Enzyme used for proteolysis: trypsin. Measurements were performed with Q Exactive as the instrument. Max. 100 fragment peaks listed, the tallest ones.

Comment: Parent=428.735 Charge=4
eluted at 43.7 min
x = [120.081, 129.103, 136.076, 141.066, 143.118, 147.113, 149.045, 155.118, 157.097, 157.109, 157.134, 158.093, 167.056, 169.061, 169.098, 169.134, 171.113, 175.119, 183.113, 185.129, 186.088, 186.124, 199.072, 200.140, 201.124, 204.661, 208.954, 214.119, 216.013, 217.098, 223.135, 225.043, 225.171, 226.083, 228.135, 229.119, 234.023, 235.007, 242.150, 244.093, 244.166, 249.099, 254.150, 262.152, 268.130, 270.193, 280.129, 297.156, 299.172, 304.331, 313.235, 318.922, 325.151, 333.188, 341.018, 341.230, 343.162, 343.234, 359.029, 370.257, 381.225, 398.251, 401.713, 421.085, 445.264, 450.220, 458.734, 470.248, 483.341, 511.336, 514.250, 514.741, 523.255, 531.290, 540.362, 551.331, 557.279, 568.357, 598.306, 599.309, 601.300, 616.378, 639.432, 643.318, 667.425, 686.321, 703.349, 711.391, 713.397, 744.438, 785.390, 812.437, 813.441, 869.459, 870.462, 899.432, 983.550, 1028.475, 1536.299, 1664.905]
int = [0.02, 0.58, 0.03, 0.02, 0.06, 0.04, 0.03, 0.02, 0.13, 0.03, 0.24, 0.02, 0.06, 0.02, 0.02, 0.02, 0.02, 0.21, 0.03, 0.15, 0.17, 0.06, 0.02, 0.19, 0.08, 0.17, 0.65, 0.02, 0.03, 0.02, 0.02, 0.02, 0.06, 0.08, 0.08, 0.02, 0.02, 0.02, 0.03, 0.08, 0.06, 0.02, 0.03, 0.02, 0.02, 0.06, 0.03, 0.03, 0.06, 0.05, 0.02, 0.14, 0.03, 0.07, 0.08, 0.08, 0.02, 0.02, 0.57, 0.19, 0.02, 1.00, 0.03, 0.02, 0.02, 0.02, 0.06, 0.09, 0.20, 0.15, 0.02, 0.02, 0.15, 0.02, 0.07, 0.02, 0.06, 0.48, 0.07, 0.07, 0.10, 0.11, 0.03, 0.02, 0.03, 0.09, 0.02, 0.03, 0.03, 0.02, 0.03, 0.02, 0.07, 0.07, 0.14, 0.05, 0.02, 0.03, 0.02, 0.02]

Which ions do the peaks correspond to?
175.119 (y1+), 445.264 (y3+), 223.135 (y3++), 703.349 (y5+), 401.713 (y6++), 458.734 (y7++), 523.255 (y8++), 601.300 (y10++), 270.193 (b2+), 341.230 (b3+), 398.251 (b4+), 511.336 (b5+), 568.357 (b6+), 667.425 (b7+), 157.109 (y1-H2O+), 158.093 (y1-NH3+), 557.279 (y4-NH3+), 686.321 (y5-NH3+), 785.390 (y6-NH3+), 899.432 (y7-NH3+), 450.220 (y7-NH3++), 1028.475 (y8-NH3+), 514.250 (y8-H2O++), 514.741 (y8-NH3++), 381.225 (b4-NH3+), 551.331 (b6-NH3+), 313.235 (a3+), 370.257 (a4+), 483.341 (a5+), 540.362 (a6+), 639.432 (a7+), 228.135 (int GIG), 242.150 (int LAG), 325.151 (int VEN-H2O), 343.162 (int VEN)

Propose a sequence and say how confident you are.
RLAGIGVENVEENRR
P(correct): 99%
Likely co-fragmented peptide: IANLGTLQHASR (3+), giving 185.129 (b2+), 262.152 (y2+), 299.172 (b3+), 333.188 (y3+), 470.248 (y4+), 598.306 (y5+), 711.391 (y6+), 812.437 (y7+), 869.459 (y8+)